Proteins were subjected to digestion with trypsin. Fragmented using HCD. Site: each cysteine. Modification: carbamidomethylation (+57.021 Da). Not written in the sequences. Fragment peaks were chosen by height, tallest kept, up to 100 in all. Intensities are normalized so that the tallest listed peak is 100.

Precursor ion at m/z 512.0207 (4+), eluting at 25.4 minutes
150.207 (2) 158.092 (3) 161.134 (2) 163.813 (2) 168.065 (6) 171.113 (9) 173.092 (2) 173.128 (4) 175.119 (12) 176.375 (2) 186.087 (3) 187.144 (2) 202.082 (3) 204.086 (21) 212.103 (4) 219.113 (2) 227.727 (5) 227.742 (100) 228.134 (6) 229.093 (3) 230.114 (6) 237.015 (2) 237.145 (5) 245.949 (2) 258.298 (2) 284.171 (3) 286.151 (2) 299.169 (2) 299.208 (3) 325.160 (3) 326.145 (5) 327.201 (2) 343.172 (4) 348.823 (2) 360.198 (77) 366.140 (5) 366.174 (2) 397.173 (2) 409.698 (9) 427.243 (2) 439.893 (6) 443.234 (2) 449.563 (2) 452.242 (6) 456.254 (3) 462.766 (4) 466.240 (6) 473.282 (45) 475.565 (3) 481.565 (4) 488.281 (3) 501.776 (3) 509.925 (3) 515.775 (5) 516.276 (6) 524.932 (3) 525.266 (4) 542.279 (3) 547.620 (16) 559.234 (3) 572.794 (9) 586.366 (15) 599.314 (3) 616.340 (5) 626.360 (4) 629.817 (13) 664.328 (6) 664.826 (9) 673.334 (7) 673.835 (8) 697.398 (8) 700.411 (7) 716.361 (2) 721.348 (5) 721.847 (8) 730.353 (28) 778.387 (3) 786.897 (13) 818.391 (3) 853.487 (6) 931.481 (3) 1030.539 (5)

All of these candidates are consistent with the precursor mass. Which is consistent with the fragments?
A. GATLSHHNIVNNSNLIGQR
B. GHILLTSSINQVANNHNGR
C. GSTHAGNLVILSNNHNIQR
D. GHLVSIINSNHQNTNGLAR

A; GATLSHHNIVNNSNLIGQR.

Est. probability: 99%
What each peak is: 360.198 [y(3)] | 473.282 [y(4)] | 730.353 [b(14)²⁺] | 586.366 [y(5)] | 629.817 [b(12)²⁺] | 786.897 [b(15)²⁺] | 175.119 [y(1)] | 409.698 [b(8)²⁺] | 664.826 [b(13)-NH3²⁺] | 572.794 [b(11)²⁺] | 171.113 [internal IG] | 673.835 [b(13)²⁺ isotope] | 721.847 [b(14)-NH3²⁺] | 700.411 [y(6)] | 673.334 [b(13)²⁺] | 516.276 [b(10)²⁺ isotope] | 228.134 [internal NI] | 664.328 [b(13)-H2O²⁺] | 466.240 [b(9)²⁺] | 230.114 [b(3)] | 515.775 [b(10)²⁺] | 237.145 [y(4)²⁺] | 1030.539 [b(10)] | 721.348 [b(14)-H2O²⁺] | 525.266 [b(15)³⁺ isotope] | 212.103 [b(3)-H2O] | 343.172 [y(3)-NH3] | 524.932 [b(15)³⁺] | 229.093 [internal NN] | 931.481 [b(9)] | 158.092 [y(1)-NH3] | 778.387 [b(15)-NH3²⁺] | 202.082 [internal NS] | 456.254 [y(4)-NH3] | 186.087 [internal GQ] | 818.391 [b(8)] | 286.151 [y(2)-NH3] | 327.201 [internal NIV] | 173.092 [internal AT] | 299.169 [internal IGQ]